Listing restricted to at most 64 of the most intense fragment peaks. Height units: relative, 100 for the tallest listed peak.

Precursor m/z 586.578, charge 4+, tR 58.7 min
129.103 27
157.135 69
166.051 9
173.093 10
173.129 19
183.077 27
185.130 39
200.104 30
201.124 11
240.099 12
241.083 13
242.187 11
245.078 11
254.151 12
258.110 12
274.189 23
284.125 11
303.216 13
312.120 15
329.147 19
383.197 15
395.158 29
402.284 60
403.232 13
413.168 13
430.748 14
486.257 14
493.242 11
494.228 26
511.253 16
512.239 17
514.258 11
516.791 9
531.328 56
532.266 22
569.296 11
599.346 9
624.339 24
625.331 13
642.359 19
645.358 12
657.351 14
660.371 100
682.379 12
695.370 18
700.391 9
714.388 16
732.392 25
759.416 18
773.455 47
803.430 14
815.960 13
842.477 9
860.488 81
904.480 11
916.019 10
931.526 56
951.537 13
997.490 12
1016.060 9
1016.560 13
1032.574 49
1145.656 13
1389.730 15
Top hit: IAQEATVLKDELTASLEEVRK
Estimated confidence: secure
Runners-up: nothing close
PTMs: none
Cleavages seen: 16 of 20
Ions assigned:
* 129.103 = y1-H2O
* 157.135 = a2
* 173.093 = internal-AT
* 173.129 = internal-TV-CO
* 185.130 = b2
* 200.104 = internal-AQ
* 201.124 = internal-TV
* 240.099 = internal-QE-H2O
* 242.187 = internal-LK
* 245.078 = internal-DE
* 258.110 = internal-QE
* 303.216 = y2
* 329.147 = internal-AQE
* 402.284 = y3
* 430.748 = y7++
* 486.257 = internal-LKDE
* 516.791 = y9++
* 531.328 = y4
* 642.359 = y5-H2O
* 660.371 = y5
* 695.370 = y12++
* 759.416 = y13++
* 773.455 = y6
* 815.960 = y14++
* 860.488 = y7
* 916.019 = y16++
* 931.526 = y8
* 951.537 = y17++
* 1016.060 = y18++
* 1016.560 = y18++ isotope
* 1032.574 = y9
* 1145.656 = y10
* 1389.730 = y12

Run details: Species: Homo sapiens. Enzyme used for proteolysis: trypsin. MS2 fragmentation method: HCD.